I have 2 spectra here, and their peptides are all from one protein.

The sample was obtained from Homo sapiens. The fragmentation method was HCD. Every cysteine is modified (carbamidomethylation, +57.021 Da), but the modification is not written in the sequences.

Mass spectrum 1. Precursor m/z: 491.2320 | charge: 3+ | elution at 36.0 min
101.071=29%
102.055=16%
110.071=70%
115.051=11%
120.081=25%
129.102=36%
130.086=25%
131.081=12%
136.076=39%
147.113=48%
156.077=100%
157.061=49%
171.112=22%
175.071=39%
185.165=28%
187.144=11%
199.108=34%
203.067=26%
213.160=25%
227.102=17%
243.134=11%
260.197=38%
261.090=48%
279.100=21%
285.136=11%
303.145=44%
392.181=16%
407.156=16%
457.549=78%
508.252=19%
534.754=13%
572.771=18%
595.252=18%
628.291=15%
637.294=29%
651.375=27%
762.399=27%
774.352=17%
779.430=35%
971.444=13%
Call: TPEELQAERN(deam)FH
Est. probability: 0.99
Ion assignments: 156.077 (y1) | 303.145 (y2) | 774.352 (y6) | 508.252 (y8²⁺) | 572.771 (y9²⁺) | 637.294 (y10²⁺) | 457.549 (y11³⁺) | 199.108 (b2) | 285.136 (y2-H2O) | 628.291 (y10-H2O²⁺) | 171.112 (a2) | 101.071 (imm Q) | 102.055 (imm E) | 110.071 (imm H) | 120.081 (imm F)

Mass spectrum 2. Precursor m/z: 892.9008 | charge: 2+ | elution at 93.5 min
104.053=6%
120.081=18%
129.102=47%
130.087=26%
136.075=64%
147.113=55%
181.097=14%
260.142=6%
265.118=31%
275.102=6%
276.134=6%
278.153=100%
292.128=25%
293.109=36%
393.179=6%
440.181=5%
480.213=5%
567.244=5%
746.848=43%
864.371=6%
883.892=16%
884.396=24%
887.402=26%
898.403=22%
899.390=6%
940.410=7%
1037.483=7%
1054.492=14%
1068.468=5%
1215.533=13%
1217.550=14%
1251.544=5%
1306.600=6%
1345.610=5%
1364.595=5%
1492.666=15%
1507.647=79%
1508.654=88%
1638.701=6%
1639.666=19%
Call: YEFQYRPSFSSDMK
Est. probability: 0.99
Ion assignments: 147.113 (y1) | 278.153 (y2) | 393.179 (y3) | 480.213 (y4) | 567.244 (y5) | 898.403 (y8) | 1054.492 (y9) | 1217.550 (y10) | 1345.610 (y11) | 1492.666 (y12) | 746.848 (y12²⁺) | 293.109 (b2) | 440.181 (b3) | 887.402 (b6) | 1507.647 (b12) | 1638.701 (b13) | 129.102 (y1-H2O) | 130.087 (y1-NH3) | 260.142 (y2-H2O) | 1037.483 (y9-NH3) | 275.102 (b2-H2O) | 265.118 (a2) | 883.892 (prec-H2O²⁺) | 884.396 (prec-NH3²⁺) | 276.134 (int FQ) | 292.128 (int QY) | 104.053 (imm M) | 120.081 (imm F) | 136.075 (imm Y) | 1508.654 (b12 M+1)

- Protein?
  Liver carboxylesterase 1 (CES1, P23141).

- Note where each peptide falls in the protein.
  TPEELQAERNFH (331-342), YEFQYRPSFSSDMK (447-460).

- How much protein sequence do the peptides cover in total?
  Coverage 5% (26/567 residues).